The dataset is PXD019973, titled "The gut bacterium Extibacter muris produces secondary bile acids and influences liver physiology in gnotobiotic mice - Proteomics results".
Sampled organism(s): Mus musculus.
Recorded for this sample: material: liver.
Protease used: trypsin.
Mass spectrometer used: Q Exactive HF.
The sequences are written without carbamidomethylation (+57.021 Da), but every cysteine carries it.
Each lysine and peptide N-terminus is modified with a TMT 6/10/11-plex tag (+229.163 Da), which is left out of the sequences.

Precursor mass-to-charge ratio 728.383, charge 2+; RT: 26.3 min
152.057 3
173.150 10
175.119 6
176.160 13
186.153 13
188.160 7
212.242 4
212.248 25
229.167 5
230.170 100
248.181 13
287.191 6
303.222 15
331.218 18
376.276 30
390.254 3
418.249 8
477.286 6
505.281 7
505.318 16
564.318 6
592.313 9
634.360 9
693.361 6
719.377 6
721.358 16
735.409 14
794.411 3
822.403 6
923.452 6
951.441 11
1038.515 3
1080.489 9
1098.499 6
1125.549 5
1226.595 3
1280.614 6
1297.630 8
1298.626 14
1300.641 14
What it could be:
#1 TSSSETEEK	secure, 99%
Monoisotopic mass: 1454.7506 Da; Explained intensity: 67%; Source protein: CD2-associated protein (Cd2ap, Q9JLQ0); Protein positions: 231-239; Protein's organism: Mus musculus; Stretches of unproven order: none
Fragment annotation: y1 (376.276); y2 (505.318); y3 (634.360); y4 (735.409); y7 (1038.515); y8 (1125.549); b1 (331.218); b2 (418.249); b3 (505.281); b4 (592.313); b5 (721.358); b6 (822.403); b7 (951.441); b8 (1080.489); a1 (303.222); a2 (390.254); a3 (477.286); a4 (564.318); a5 (693.361); a6 (794.411); a7 (923.452); precursor-H2O^2 (719.377); cleaved tag (230.170)